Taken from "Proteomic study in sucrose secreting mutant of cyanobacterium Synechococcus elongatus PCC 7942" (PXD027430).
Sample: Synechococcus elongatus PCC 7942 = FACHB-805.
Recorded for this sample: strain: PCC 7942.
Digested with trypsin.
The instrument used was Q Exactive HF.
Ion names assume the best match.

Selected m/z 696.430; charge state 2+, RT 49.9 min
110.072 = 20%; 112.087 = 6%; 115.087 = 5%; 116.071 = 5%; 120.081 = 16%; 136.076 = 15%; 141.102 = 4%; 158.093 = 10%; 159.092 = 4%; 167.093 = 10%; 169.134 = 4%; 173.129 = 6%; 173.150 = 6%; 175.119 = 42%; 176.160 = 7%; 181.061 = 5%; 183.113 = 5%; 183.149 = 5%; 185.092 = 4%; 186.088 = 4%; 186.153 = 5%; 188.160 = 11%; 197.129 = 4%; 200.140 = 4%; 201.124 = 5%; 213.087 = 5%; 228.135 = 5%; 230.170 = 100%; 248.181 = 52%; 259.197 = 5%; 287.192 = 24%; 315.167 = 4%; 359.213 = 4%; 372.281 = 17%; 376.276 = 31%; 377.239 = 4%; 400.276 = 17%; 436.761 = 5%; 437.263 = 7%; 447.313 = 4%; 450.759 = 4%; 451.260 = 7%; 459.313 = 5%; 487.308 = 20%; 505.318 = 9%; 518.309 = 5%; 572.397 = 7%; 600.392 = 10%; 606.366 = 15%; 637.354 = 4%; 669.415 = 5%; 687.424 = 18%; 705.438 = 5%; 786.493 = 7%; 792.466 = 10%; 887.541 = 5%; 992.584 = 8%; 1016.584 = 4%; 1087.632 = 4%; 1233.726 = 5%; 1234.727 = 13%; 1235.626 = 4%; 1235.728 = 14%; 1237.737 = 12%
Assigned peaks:
  376.276 y1
  505.318 y2
  606.366 y3
  705.438 y4
  792.466 y5
  992.584 y7
  287.192 b1
  400.276 b2
  487.308 b3
  600.392 b4
  687.424 b5
  786.493 b6
  887.541 b7
  1016.584 b8
  669.415 b5-H2O
  259.197 a1
  372.281 a2
  459.313 a3
  572.397 a4
  230.170 tag ion
ID: [+229.1629]-GISLSVTEK[+229.1629]
ID confidence: almost certain, 99%
PTMs: a TMT 6/10/11-plex tag on the N-terminus and a TMT 6/10/11-plex tag on K9
Elemental formula: C56[13C]8H112N12[15N]2O19
Share of listed intensity explained: 46%
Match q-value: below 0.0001
Precursor neutral mass: 1390.845 Da